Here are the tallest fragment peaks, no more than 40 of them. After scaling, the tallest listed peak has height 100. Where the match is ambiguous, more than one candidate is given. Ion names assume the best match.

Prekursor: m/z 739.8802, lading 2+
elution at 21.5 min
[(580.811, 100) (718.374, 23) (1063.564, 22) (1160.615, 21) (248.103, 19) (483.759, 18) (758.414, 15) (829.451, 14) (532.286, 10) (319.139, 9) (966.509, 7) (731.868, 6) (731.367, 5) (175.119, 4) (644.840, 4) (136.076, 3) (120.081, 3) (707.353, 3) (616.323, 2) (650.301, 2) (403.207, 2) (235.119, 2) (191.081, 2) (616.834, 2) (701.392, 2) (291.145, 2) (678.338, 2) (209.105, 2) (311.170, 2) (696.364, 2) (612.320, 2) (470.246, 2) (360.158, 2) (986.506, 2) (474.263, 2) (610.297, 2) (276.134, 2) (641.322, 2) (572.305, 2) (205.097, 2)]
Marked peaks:
120.081,immonium F
175.119,y1
191.081,b1
209.105,internal HA
235.119,internal PH
248.103,b2
291.145,a3
319.139,b3
403.207,internal APPH
474.263,y4
483.759,y10 2+
532.286,y11 2+
580.811,y12 2+
616.323,y13 2+
644.840,y14 2+
650.301,b6
701.392,y7
731.367,precursor-NH3 2+
731.868,precursor-NH3 2+ isotope
758.414,y8
829.451,y9
966.509,y10
1063.564,y11
1160.615,y12
Peptide candidates:
1) [Carbamyl]-FGAPPHAGGGIGLER (confident, 99%)
Elemental formula: C65H99N21O19
Monoisotopic mass: 1477.7426 Da
Matched intensity: 84%
Bond coverage: 10 of 14
Protein's organism: Homo sapiens

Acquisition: The biological material was derived from Homo sapiens. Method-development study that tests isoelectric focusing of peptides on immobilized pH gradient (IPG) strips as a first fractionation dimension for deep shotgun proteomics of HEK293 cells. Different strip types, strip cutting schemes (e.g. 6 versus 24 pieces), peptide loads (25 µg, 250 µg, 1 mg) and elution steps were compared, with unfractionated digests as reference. Sample conditions: run type: fraction series; strain: HEK293; material: cells; fraction: 12. The digest was prepared with trypsin. Method used for fragmentation: HCD.